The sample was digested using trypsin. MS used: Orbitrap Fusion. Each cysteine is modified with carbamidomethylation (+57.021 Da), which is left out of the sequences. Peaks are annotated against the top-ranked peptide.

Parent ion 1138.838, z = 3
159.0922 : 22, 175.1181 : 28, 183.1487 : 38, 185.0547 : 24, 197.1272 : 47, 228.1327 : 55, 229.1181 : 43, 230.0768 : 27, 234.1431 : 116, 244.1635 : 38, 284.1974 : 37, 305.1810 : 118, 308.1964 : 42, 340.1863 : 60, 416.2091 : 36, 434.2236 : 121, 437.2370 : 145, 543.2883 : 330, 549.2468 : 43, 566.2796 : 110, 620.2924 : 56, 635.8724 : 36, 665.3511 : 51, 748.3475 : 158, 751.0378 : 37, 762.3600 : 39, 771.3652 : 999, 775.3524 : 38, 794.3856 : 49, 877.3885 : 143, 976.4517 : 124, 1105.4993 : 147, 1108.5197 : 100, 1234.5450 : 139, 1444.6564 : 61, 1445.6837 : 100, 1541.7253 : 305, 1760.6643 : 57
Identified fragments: 228.1327 = int GLG, 229.1181 = int ID, 234.1431 = y2, 284.1974 = b3, 305.1810 = y3, 308.1964 = int LPP, 340.1863 = int PLE, 416.2091 = y4-H2O, 434.2236 = y4, 437.2370 = int PPLE, 549.2468 = y5, 566.2796 = int PPLEE, 620.2924 = y6, 665.3511 = int PPLEEV, 748.3475 = y8, 762.3600 = y15-H2O²⁺, 771.3652 = y15²⁺, 877.3885 = y9, 976.4517 = y10, 1105.4993 = y11, 1234.5450 = y12, 1444.6564 = y14, 1541.7253 = y15, 1760.6643 = b17
Peptide call: LGLSIDDDDEGLGDDDDLPPLEEVEGAADEASK
Reliability: 90%
Mods: none
Molecular formula: C141H220N34O64
Matched intensity: 78%
Bond coverage: 14 of 32
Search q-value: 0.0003
Order not shown by the fragments: L1-L3, S4-D17, P20-L21, G26-A27, S32-K33